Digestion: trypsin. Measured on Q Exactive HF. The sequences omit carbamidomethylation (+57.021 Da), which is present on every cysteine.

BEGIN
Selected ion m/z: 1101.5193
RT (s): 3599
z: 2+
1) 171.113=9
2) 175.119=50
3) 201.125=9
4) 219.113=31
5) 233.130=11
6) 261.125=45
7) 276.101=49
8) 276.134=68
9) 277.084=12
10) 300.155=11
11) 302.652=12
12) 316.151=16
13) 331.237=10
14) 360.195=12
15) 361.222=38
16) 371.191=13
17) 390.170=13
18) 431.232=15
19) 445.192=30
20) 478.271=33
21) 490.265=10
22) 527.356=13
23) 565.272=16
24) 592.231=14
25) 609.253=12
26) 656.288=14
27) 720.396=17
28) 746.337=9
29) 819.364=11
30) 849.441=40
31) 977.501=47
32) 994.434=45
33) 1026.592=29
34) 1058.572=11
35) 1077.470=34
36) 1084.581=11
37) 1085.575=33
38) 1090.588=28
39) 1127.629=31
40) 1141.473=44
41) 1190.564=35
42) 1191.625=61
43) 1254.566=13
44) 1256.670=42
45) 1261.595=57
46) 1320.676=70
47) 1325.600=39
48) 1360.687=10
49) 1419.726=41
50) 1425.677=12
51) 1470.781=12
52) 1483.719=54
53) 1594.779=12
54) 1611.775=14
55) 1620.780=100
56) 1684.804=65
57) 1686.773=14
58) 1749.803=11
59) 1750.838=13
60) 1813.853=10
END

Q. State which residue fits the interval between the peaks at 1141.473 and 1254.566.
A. They sit 113.093 apart, and that matches leucine or isoleucine (L/I) (residue mass 113.084).

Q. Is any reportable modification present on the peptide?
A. Yes. Modification list: oxidation on M11.

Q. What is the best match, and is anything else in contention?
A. AFGIEPYVAIM[Oxidation]GGWEQFDR
Assignment confidence: 99%

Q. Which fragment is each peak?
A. y14-CH4SO (1620.780); b3 (276.134); y14 (1684.804); y11-CH4SO (1261.595); y1 (175.119); y8 (994.434); y9 (1141.473); y11 (1325.600); y10-CH4SO (1190.564); y9-CH4SO (1077.470); b2 (219.113); y4 (565.272); int. PYVA (431.232); y10 (1254.566); int. PYV (360.195); int. GIE (300.155); y15 (1813.853)
Looks chimeric with: SDLEM[Oxidation]QYETLQEELM[Oxidation]ALK [z=2] - b3 (316.151); y3 (331.237); b4 (445.192); y4 (478.271); b5 (592.231); y6 (720.396); y7 (849.441); y8 (977.501); y9 (1090.588); y10 (1191.625); y11 (1320.676)